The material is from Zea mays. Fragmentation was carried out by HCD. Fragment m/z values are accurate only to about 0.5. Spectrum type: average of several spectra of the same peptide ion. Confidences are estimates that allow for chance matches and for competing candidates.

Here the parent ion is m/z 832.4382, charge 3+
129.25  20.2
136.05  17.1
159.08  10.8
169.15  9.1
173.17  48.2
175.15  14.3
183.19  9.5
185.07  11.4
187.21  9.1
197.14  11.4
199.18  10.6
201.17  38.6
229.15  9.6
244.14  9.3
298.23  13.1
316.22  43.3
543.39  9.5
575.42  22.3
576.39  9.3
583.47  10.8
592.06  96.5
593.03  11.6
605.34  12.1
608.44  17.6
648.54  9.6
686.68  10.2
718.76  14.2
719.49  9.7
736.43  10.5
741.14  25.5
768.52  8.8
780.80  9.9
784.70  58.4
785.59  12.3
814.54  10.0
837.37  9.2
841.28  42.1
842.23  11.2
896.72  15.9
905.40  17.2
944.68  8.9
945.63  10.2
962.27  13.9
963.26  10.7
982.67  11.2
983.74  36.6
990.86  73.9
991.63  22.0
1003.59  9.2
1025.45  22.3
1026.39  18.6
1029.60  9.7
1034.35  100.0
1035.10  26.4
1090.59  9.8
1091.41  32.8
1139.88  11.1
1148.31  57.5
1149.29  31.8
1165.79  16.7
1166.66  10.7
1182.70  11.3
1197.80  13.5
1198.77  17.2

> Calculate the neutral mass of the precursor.
2494.293 Da; that is (m/z − 1.00728) times 3.

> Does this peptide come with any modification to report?
No modifications to list.

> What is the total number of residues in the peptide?
Residues: 23.

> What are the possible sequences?
SLDLSGNQLSGQIPPQLGDRFPR
Chance of being right: 99%

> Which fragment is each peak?
175.15,y1+
575.42,y4+
543.39,y9++
1182.70,y10+
741.14,y13++
784.70,y14++
841.28,y15++
905.40,y16++
962.27,y17++
990.86,y18++
1034.35,y19++
1090.59,y20++
1148.31,y21++
201.17,b2+
316.22,b3+
183.19,b2-H2O+
298.23,b3-H2O+
173.17,a2+
592.06,b12-H2O++ or y10++
648.54,y11++ or b13-H2O++
576.39,y4+ iso1

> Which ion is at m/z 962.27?
m/z: 962.27 | Ion: y17++ | Description: the last 17 residues (NQLSGQIPPQLGDRFPR), charge 2+

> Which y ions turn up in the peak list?
y1, y4, y9, y10, y13, y14, y15, y16, y17, y18, y19, y20 and y21.

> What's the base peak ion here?
It is y19++ at m/z 1034.35: the last 19 residues (SGNQLSGQIPPQLGDRFPR), charge 2+.

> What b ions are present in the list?
b2 and b3.